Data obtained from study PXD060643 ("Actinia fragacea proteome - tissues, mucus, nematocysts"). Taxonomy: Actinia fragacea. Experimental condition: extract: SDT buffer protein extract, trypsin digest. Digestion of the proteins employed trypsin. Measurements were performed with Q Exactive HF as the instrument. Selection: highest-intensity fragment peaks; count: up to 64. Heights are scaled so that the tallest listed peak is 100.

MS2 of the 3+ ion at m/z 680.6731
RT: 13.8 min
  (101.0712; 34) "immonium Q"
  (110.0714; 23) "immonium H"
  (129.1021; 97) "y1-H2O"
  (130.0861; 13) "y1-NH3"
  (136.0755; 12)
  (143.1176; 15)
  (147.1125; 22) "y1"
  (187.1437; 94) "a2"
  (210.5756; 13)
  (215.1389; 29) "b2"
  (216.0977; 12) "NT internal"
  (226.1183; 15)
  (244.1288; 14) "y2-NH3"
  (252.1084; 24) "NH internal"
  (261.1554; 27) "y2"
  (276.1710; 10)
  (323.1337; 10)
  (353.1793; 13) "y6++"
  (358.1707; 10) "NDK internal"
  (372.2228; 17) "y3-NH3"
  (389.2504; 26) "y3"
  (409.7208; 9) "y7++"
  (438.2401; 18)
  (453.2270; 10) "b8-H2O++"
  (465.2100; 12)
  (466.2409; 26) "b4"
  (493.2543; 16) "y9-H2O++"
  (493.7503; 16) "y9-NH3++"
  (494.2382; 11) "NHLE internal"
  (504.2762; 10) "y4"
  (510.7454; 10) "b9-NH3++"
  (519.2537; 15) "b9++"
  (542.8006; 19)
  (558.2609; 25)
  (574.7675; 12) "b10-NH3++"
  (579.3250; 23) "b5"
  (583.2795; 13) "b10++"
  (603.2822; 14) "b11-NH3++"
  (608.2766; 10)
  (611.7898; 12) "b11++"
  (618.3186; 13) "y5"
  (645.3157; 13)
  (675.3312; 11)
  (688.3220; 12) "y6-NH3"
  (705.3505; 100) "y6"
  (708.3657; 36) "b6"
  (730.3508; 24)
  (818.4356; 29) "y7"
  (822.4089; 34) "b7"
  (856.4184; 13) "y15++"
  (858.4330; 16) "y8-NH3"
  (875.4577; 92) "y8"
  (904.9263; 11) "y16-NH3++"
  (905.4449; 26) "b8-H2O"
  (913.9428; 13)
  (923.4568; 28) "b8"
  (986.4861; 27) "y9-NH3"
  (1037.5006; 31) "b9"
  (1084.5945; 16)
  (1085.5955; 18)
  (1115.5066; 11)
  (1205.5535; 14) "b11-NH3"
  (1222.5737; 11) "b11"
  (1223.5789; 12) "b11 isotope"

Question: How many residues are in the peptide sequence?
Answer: 18 residues in total.

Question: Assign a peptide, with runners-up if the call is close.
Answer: TINHLENTNQGLSNDKNK
Reliability: high, 99%

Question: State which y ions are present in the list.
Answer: y1, y2, y3, y4, y5, y6, y7, y8 and y15.

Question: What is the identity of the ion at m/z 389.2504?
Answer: The m/z 389.2504 peak is y3, meaning the last 3 residues (KNK), charge 1+.

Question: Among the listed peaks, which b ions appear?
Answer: b2, b4, b5, b6, b7, b8, b9, b10 and b11.